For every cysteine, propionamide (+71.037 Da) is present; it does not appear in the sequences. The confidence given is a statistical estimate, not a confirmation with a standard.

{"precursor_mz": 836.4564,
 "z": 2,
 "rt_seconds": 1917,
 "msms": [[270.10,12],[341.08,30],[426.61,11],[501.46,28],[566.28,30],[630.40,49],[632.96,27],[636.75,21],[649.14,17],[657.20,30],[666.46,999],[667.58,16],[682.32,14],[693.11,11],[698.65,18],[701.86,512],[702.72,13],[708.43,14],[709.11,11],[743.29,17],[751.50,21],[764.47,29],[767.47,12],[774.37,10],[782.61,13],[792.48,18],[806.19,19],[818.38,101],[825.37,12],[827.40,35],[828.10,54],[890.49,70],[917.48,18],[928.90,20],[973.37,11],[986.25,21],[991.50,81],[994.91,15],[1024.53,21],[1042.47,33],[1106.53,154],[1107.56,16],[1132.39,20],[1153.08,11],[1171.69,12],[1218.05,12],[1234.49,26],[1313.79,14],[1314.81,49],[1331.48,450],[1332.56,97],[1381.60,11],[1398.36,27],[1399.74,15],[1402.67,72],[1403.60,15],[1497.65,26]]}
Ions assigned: b4+ 341.08, y4+ 501.46, b6+ 566.28, y5+ 630.40, y11++ 666.46, y12++ 701.86, y13++ 751.50, b8-H2O+ 764.47, parent-H2O++ 827.40, y7+ 890.49, y8+ 991.50, b10-H2O+ 1024.53, b10+ 1042.47, y9+ 1106.53, y9+ isotope 1107.56, y10+ 1234.49, y11-NH3+ 1314.81, y11+ 1331.48, y11+ isotope 1332.56, y12+ 1402.67, y12+ isotope 1403.60, b14+ 1497.65
Top hit: GLVAPQN[+0.9840]TFLENIVR (99%)
Mods: deamidation on N7
Molecular formula: C75H122N20O23
Theoretical neutral mass: 1670.8992 Da
Precursor mass error: -0.6 ppm
Share of listed intensity explained: 81%
Neutral mass: 1670.898 Da
Residues the ladder does not order: G1-L2, F9-L10, N12-V14

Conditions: The specimen is from Homo sapiens. The study examines how the E3 ubiquitin ligase MKRN1 controls ER-associated degradation of the Eag1 (KCNH1) potassium channel. For mass spectrometry, Eag1 was overexpressed in HEK293T cells treated with the proteasome inhibitor MG132 and immunoprecipitated. Gel bands of differently glycosylated Eag1 forms, with or without PNGase F treatment, were analysed to characterise these forms. Recorded for this sample: strain: HEK293T; material: cells; genotype: Eag1 (KCNH1) overexpression; treatment: MG132; dose: 10 µM; time: 6 h; extract: anti-Eag1 immunoprecipitate, SDS-PAGE gel band, in-gel trypsin digest; method: nanoLC-MS/MS, C18, positive mode, data-dependent CID, Orbitrap. The peptides come from proteins digested with trypsin. The fragment scans are low resolution (about ±0.5 m/z).